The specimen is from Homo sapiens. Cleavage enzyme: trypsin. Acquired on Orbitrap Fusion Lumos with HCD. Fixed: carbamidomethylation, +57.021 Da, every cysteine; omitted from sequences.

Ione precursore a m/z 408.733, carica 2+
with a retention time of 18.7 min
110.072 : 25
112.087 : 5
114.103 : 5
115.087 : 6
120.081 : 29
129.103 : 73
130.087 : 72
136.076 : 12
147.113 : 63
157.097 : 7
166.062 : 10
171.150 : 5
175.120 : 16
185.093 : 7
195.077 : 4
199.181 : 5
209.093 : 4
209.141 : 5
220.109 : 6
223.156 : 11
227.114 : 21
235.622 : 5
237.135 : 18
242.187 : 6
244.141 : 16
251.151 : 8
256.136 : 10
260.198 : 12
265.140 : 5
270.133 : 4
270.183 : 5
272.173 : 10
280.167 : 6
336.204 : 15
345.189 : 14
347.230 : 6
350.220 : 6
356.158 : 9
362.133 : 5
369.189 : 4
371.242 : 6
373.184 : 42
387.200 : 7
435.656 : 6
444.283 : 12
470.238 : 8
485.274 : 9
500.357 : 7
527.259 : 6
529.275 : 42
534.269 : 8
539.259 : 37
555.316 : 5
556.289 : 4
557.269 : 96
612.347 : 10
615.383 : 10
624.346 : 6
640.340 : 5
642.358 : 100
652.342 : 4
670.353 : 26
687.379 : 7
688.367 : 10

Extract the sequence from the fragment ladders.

The precursor ion at m/z 408.733 carries charge 2+, so its neutral mass is 815.451 Da.

y series (read from the C-terminus; start 19.018, water plus a proton):
y1 147.113: +128.095 = K
y2 260.198: +113.085 = L/I
y3 347.230: +87.032 = S
y4 444.283: +97.053 = P
MH+ exceeds the last y ion by 372.18, corresponding to a mass that would fit W + W

Take a proton (1.007) as the start and read the b series from the N-terminus:
b2 244.141: +243.134 = a mass that would fit D + K, or R + S
b3 373.184: +129.043 = E
b4 470.238: +97.054 = P
b5 557.269: +87.031 = S
b6 670.353: +113.084 = L/I
What is left from the last b ion to MH+ less water: 128.10 = K

These steps get as far as [243.134]EPSLK, leaving the gaps open. L is written for L/I.

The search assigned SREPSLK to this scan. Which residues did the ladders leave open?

243.134 Da is SR, whose residues add up to 243.133.
Peptide mass: 815.450 Da (calculated).

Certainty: almost certain
Peak labels: y1 at 147.113 | y2 at 260.198 | y3 at 347.230 | y4 at 444.283 | b2 at 244.141 | b3 at 373.184 | b4 at 470.238 | b4^2 at 235.622 | b5 at 557.269 | b6 at 670.353 | y1-H2O at 129.103 | y1-NH3 at 130.087 | y2-H2O at 242.187 | y5-H2O at 555.316 | b2-NH3 at 227.114 | b3-NH3 at 356.158 | b5-H2O at 539.259 | b5-H2O^2 at 270.133 | b6-H2O at 652.342 | a3 at 345.189 | a5 at 529.275 | a6 at 642.358 | PS-CO internal at 157.097 | PS internal at 185.093 | R-NH3 immonium at 112.087